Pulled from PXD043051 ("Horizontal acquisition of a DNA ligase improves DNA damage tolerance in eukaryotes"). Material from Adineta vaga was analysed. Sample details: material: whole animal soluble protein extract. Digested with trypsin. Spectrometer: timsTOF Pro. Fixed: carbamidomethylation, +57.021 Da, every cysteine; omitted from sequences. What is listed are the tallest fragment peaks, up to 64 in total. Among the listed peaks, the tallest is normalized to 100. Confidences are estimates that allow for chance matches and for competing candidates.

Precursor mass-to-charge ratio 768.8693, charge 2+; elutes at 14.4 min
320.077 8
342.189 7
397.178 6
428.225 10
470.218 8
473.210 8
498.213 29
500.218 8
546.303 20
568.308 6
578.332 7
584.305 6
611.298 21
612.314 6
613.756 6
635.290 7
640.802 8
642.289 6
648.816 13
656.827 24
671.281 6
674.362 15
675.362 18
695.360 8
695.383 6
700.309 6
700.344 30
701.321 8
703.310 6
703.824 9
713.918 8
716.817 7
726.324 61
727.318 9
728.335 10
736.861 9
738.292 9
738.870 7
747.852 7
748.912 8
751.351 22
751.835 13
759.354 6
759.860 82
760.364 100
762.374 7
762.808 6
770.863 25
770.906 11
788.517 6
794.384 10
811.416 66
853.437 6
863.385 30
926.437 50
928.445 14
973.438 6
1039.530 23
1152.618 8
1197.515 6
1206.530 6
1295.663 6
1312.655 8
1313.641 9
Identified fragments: 546.303 (y5); 674.362 (y6 +Q); 811.416 (y7 +H); 926.437 (y8 +D); 1039.530 (y9 +L); 1152.618 (y10 +L); 1312.655 (y11 +C); 656.827 (y11(2+)); 700.344 (y12(2+) +S); 498.213 (b4); 611.298 (b5 +L); 726.324 (b6 +D); 863.385 (b7 +H); 1206.530 (b10 +QTN); 428.225 (y4-NH3); 794.384 (y7-NH3); 973.438 (b8-H2O); 470.218 (a4); 759.860 (parent-H2O(2+)); 760.364 (parent-NH3(2+))
Rank 1: HSCLLDHQTNVGR, probability 99%
Error: -1.5 ppm | Matched intensity: 61% | Neutral mass: 1535.724 Da